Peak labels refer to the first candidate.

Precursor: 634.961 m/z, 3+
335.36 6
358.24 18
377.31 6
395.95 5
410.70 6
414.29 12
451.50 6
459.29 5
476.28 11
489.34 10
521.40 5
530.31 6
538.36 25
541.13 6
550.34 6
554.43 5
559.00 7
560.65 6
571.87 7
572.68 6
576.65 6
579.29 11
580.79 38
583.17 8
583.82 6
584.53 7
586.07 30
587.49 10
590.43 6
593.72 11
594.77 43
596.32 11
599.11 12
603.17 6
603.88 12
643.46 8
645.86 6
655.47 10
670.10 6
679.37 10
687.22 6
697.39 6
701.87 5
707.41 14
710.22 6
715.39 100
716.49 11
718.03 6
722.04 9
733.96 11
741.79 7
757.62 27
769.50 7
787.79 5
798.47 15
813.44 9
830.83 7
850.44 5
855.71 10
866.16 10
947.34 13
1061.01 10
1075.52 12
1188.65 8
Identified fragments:
715.39 → y(6)
594.77 → b(11)(2+)
538.36 → b(10)(2+)
358.24 → y(6)(2+)
947.34 → b(9)
1075.52 → b(10)
716.49 → y(6) iso1
489.34 → y(4)
679.37 → y(12)(2+)
866.16 → y(15)(2+)
643.46 → b(12)(2+)
1188.65 → b(11)
697.39 → y(6)-H2O
603.17 → b(6)
Proposed sequence: ATEDEGSEQKIPEAT[+27.9949]NR
ID confidence: 0.80

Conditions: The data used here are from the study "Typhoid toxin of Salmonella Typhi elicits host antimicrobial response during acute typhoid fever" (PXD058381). Material from Homo sapiens was analysed. The sample: material: blood plasma, immunodepleted of 14 abundant proteins. The enzyme used for digestion was trypsin. Instrument: LTQ Orbitrap Elite, CID. Fragment tolerance: 0.5 m/z.